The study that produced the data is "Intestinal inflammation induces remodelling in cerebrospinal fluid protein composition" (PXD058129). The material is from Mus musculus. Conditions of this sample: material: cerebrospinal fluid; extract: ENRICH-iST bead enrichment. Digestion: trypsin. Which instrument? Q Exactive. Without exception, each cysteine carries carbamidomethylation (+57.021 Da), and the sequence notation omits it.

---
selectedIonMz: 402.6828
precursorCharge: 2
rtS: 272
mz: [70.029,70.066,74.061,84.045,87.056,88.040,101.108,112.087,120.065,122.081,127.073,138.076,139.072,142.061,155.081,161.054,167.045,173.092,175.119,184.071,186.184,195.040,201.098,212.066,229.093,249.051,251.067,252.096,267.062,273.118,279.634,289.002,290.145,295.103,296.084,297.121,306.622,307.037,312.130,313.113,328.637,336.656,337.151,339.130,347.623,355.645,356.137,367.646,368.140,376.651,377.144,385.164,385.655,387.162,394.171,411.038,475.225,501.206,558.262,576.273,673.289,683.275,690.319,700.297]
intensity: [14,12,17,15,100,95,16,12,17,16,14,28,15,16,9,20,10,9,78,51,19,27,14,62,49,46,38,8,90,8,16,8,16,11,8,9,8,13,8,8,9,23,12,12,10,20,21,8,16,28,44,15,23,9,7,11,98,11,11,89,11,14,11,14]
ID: NNTANDR (very high, 99%)
Calculated mass: 803.3522 Da
Bonds covered: 5 of 6
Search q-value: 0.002
Protein: Protease 1 (P15636)
Protein's organism: Achromobacter lyticus
Neutral mass: 803.351 Da
Cleavage: one end was not made by the enzyme
Fragment matches: y1 175.119, y2 290.145, y4 475.225, y5 576.273, y6 690.319, b2 229.093, y2-NH3 273.118, y3-NH3 387.162, y5-H2O 558.262, y5-H2O^2 279.634, y6-NH3 673.289, y6-H2O^2 336.656, y6-NH3^2 337.151, b2-NH3 212.066, b3-H2O 312.130, b3-NH3 313.113, a1 87.056, a2 201.098, parent-NH3^2 394.171, internal TA-H2O 155.081, internal TA 173.092, Imm-T 74.061, Imm-D 88.040, Imm-R-NH3 112.087